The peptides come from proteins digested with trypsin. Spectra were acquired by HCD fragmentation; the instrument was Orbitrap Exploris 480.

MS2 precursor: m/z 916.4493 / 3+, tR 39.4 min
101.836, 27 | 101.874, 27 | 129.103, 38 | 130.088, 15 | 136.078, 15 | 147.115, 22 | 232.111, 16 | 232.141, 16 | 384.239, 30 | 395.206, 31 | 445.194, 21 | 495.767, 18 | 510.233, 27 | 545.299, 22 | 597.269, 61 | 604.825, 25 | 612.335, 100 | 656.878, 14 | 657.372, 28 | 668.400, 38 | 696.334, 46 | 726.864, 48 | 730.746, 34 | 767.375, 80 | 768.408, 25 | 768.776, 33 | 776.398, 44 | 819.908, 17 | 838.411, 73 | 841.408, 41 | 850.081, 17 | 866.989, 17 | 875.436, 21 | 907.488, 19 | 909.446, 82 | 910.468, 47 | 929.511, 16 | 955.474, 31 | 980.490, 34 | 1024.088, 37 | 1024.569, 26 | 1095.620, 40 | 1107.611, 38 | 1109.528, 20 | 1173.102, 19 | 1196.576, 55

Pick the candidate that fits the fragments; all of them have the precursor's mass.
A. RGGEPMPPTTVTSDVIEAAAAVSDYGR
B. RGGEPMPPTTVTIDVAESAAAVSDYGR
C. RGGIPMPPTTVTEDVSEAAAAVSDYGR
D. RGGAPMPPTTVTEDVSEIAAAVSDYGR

C = RGGIPMPPTTVTEDVSEAAAAVSDYGR.

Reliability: very likely, 90%
Peak annotations: b3^2 136.078, y2 232.141, b4 384.239, y3 395.206, VTED internal 445.194, b10-H2O^2 495.767, y4 510.233, b11-H2O^2 545.299, y5 597.269, b12^2 604.825, b6 612.335, y6 696.334, b14^2 726.864, y7 767.375, b15^2 776.398, b16^2 819.908, y8 838.411, b17-H2O^2 875.436, b9 907.488, y9 909.446, b19^2 955.474, y10 980.490, b11 1107.611, y11 1109.528, y12 1196.576